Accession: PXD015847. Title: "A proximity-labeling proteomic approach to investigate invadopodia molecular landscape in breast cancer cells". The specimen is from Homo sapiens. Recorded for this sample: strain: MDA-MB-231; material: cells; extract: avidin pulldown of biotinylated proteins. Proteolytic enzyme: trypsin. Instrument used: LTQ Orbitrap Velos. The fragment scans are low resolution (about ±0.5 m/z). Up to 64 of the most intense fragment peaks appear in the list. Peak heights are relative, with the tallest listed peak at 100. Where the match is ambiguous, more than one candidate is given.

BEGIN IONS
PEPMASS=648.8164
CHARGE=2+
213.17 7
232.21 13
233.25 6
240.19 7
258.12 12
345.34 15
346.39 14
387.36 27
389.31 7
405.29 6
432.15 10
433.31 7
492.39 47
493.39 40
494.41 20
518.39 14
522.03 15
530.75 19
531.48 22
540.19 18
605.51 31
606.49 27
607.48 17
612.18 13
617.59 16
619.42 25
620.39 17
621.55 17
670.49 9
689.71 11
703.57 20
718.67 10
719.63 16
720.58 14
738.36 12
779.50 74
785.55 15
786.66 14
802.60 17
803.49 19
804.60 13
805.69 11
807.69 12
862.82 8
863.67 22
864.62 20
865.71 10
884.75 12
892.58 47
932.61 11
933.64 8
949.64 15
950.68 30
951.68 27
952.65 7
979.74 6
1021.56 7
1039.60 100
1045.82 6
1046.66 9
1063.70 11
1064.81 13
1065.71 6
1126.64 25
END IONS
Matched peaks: y_3 +LTR (389.31) | y_5 +DD (619.42) | y_6 +C(+57.02) (779.50) | y_7 +L (892.58) | y_8 +F (1039.60) | y_9 +S (1126.64) | b_3 +(+57.02)-ISF (405.29) | b_4 +L (518.39) | b_2-H2O (240.19) | b_3-H2O (387.36)
Putative peptide: (+57.02)-ISFLC(+57.02)DDLTR
Confidence: 80%
Runners-up: none
Measured neutral mass: 1295.618 Da